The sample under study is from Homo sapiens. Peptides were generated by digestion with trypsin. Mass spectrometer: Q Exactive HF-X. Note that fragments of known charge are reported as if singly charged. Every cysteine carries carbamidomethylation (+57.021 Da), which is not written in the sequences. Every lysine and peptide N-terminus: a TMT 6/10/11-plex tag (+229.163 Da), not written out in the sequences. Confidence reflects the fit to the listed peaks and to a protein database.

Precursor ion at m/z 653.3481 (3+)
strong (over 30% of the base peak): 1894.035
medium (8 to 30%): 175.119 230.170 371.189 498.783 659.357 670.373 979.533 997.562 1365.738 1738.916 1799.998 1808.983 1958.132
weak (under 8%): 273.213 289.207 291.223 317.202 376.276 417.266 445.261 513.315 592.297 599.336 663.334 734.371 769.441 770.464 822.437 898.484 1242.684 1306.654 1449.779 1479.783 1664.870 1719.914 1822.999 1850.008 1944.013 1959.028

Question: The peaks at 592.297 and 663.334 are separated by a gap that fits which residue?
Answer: They sit 71.037 apart, and that matches alanine (A) (residue mass 71.037).

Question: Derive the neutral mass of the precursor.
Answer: Taking the proton mass 1.00728 off the m/z and then multiplying by 3 gives 1957.022 Da.

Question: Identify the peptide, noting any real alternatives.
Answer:
* SQM[+15.9949]AAVEPERTPLQR	very strong

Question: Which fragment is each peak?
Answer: 175.119 = y1, 979.533 = y8-NH3, 230.170 = tag ion, 670.373 = b5-CH4SO, 498.783 = y8++, 599.336 = b4-CH4SO, 1719.914 = b14-CH4SO, 898.484 = b7-CH4SO, 592.297 = b3, 769.441 = b6-CH4SO, 417.266 = a2, 445.261 = b2, 770.464 = y6, 317.202 = b1, 663.334 = b4, 513.315 = y4, 734.371 = b5, 289.207 = a1, 1449.779 = y13-CH4SO